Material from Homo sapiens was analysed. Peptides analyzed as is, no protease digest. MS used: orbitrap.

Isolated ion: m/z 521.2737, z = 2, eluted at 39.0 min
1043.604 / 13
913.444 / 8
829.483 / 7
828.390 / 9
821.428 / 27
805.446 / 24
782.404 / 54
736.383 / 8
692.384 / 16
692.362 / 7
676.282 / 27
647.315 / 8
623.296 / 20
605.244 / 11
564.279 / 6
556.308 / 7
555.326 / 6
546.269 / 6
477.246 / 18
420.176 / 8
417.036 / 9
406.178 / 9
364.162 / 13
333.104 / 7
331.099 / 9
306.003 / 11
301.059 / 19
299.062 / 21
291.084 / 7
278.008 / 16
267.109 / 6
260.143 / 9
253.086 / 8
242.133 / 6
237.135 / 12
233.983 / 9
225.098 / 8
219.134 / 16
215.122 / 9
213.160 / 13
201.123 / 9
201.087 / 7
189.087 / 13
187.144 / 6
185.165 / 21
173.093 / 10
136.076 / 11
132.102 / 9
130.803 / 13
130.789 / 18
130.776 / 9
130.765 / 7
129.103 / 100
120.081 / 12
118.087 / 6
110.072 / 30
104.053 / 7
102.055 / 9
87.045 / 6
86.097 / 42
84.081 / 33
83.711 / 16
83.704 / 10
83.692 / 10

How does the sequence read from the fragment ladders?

At charge 2+, a precursor m/z of 521.2737 gives a neutral mass of 1040.533 Da.

From a start of water plus a proton (19.018), the y ions read from the C-terminal end:
y1 118.087: +99.069 = V
y2 219.134: +101.047 = T
y? 556.308: +337.174 = a gap (residues unknown)
y? 782.404: +226.096 = a gap, perhaps E + P
y? 913.444: +131.040 = M
Remaining mass between the last y ion and MH+: 128.10 = K

b series | from N-terminus | start H+ (1.007):
b2 260.143: +259.136 = a gap, perhaps K + M
b? 623.296: +363.153 = a gap (residues unknown)
b? 736.383: +113.087 = L/I
The last b ion falls 287.15 short of MH+ minus water, which corresponds to a gap, perhaps M + R, or T + W

Given the precursor mass, the b ion at 623.296 and the y ion at 556.308 break bonds that are 137.06 apart: H
Given the precursor mass, the b ion at 736.383 and the y ion at 219.134 break bonds that are 87.03 apart: S

That gives KM[226.096]HLSTV; these steps do not settle the rest. Read L as L or I.

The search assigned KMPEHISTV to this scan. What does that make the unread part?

The gap of 226.096 is PE, calculated 226.095.
Its calculated mass is 1040.532 Da, and the precursor gives 1040.533.

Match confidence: confident
Fragment ions: y1 (118.087); y2 (219.134); y5 (556.308); y7 (782.404); y8 (913.444); b2 (260.143); b5 (623.296); b6 (736.383); y2-H2O (201.123); b2-H2O (242.133); int. PEH (364.162); int. PEHI (477.246); int. PEHIS (564.279); Imm-K-NH3 (84.081); Imm-L/I (86.097); Imm-E (102.055); Imm-M (104.053); Imm-H (110.072)